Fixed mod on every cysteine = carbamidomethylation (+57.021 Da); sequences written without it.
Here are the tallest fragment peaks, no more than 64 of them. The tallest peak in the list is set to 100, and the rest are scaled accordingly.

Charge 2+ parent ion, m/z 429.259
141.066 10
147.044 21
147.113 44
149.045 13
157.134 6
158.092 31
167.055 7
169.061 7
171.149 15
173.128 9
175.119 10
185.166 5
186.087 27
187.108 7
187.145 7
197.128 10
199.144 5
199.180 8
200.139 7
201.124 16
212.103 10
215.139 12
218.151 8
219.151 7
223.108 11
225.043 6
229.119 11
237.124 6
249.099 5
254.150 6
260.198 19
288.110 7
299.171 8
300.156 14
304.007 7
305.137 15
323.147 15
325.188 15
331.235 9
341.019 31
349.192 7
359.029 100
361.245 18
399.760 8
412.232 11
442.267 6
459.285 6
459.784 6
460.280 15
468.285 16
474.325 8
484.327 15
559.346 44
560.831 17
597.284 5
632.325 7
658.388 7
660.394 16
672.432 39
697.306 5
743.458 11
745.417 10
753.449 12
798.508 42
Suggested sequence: NAIVEALK (99%)
Elemental formula: C38H68N10O12 | Calculated monoisotopic mass: 856.5018 Da | Share of listed intensity explained: 29% | Taxon: Bos taurus | Measured neutral mass: 856.503 Da
Peaks accounted for: 147.11 y1 | 158.09 a2 | 169.06 b2-17 | 186.09 b2 | 260.20 y2 | 299.17 b3 | 300.16 int(VEA) | 331.24 y3 | 442.27 y4-18 | 460.28 y4 | 559.35 y5 | 672.43 y6

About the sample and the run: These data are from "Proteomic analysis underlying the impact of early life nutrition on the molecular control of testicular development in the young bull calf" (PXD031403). Taxon: Bos taurus. The sample: material: testes parenchyma. The proteins were cleaved with trypsin. Measured on Q Exactive (HCD).